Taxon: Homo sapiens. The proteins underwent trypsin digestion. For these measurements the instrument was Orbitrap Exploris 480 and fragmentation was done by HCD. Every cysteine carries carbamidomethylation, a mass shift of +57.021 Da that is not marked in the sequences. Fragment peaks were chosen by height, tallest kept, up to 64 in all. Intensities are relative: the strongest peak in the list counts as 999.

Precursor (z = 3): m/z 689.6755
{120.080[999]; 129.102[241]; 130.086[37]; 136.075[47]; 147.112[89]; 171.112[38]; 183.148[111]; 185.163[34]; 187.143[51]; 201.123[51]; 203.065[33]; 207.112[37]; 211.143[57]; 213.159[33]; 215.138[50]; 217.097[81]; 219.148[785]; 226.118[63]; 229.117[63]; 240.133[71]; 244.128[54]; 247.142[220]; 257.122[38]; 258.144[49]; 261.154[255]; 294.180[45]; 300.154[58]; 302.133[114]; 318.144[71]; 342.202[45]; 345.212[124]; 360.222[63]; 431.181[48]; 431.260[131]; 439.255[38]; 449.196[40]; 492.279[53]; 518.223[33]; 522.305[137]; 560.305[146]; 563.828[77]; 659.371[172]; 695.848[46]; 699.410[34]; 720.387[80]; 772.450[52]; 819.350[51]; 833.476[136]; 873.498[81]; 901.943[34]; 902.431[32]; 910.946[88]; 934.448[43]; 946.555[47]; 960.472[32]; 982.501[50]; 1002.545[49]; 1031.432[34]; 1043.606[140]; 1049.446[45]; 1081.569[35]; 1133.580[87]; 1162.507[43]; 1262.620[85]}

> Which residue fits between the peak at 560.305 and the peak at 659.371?
The difference is 99.066, which corresponds to valine (V), residue mass 99.068.

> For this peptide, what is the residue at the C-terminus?
K, lysine.

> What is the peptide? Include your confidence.
FVSDVEKEMETLVEAVNK
P(correct): 99%
Not ruled out: none

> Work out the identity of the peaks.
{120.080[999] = immonium F; 129.102[241] = y1-H2O; 130.086[37] = y1-NH3; 136.075[47] = unknown; 147.112[89] = y1; 171.112[38] = internal-AV; 183.148[111] = unknown; 185.163[34] = internal-LV-CO; 187.143[51] = internal-TL-CO; 201.123[51] = internal-VE-CO; 203.065[33] = internal-SD; 207.112[37] = unknown; 211.143[57] = unknown; 213.159[33] = internal-LV; 215.138[50] = internal-TL; 217.097[81] = unknown; 219.148[785] = a2; 226.118[63] = unknown; 229.117[63] = internal-VE; 240.133[71] = internal-EK-H2O; 244.128[54] = y2-NH3; 247.142[220] = b2; 257.122[38] = unknown; 258.144[49] = internal-EK; 261.154[255] = y2; 294.180[45] = unknown; 300.154[58] = internal-VEA; 302.133[114] = internal-VSD; 318.144[71] = unknown; 342.202[45] = internal-LVE; 345.212[124] = unknown; 360.222[63] = y3; 431.181[48] = unknown; 431.260[131] = y4; 439.255[38] = unknown; 449.196[40] = b4; 492.279[53] = unknown; 518.223[33] = internal-EKEM; 522.305[137] = unknown; 560.305[146] = y5; 563.828[77] = unknown; 659.371[172] = y6; 695.848[46] = unknown; 699.410[34] = unknown; 720.387[80] = unknown; 772.450[52] = y7; 819.350[51] = unknown; 833.476[136] = unknown; 873.498[81] = y8; 901.943[34] = y16-H2O(2+); 902.431[32] = y16-NH3(2+); 910.946[88] = y16(2+); 934.448[43] = b8; 946.555[47] = unknown; 960.472[32] = y17(2+); 982.501[50] = unknown; 1002.545[49] = y9; 1031.432[34] = unknown; 1043.606[140] = unknown; 1049.446[45] = unknown; 1081.569[35] = unknown; 1133.580[87] = y10; 1162.507[43] = unknown; 1262.620[85] = y11}

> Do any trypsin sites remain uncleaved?
Uncut after K7; total 1.